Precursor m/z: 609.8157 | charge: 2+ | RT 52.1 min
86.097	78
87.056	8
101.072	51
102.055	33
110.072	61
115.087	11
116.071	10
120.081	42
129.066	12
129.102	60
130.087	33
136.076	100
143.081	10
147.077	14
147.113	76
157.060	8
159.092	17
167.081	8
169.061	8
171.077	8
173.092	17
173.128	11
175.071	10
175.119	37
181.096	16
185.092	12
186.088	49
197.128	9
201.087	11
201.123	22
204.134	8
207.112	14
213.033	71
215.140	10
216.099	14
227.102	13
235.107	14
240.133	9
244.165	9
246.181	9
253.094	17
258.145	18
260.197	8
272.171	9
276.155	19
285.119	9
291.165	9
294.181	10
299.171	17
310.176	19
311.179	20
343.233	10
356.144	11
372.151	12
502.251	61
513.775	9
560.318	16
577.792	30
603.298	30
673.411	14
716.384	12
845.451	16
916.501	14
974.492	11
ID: SSQSLLTPEEK (0.99)
Modified residues: none
Molecular formula: C51H87N13O21
Monoisotopic mass: 1217.6139 Da
Mass error: +2.4 ppm
Bond coverage: 7 of 10
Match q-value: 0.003
Protein match: RRM domain-containing protein (pabp-2, Q93233)
Protein positions: 62-72
Neutral mass: 1217.617 Da
Cleavage: one end was not made by the enzyme
Order taken from the database: S4-L5, P8-E9
Annotated peaks: L/I immonium 86.097, y1 147.113, y4 502.251, y1-H2O 129.102, Q immonium 101.072, E immonium 102.055, y1-NH3 130.087, y5 603.298, y2 276.155, y2-H2O 258.145, y8 916.501, a2 147.077, b4-H2O 372.151, y6 716.384, PEE internal 356.144, b2 175.071, b3-H2O 285.119, y9-H2O++ 513.775, b2-H2O 157.060

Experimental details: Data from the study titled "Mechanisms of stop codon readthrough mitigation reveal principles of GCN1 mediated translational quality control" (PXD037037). The study's record names Caenorhabditis elegans and Homo sapiens. Proteins were cut into peptides with trypsin. Fragment spectra were generated by HCD and measured on Q Exactive HF.